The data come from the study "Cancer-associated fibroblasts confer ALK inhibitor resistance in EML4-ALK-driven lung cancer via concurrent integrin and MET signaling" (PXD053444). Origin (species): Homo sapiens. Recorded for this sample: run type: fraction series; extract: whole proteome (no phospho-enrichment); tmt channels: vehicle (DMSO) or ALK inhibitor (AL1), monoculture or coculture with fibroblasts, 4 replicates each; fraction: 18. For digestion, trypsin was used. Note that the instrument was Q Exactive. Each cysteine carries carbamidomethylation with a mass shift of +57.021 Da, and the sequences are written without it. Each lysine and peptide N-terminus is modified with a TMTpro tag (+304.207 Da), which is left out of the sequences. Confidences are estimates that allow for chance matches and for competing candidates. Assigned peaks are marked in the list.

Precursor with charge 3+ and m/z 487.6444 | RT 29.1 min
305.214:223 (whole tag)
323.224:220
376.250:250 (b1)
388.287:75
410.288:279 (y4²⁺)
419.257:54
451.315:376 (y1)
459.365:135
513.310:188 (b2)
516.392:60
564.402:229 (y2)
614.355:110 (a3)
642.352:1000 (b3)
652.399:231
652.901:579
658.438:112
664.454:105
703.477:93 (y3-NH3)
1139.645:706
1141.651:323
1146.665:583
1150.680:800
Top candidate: AHEVRIK 0.98
Modifications: only the fixed ones
Molecular formula: C53[13C]14H115N15[15N]4O16
Calculated monoisotopic mass: 1459.9120 Da
Share of listed intensity explained: 41%
Backbone bonds with an ion: 5 of 6
Measured neutral mass: 1459.911 Da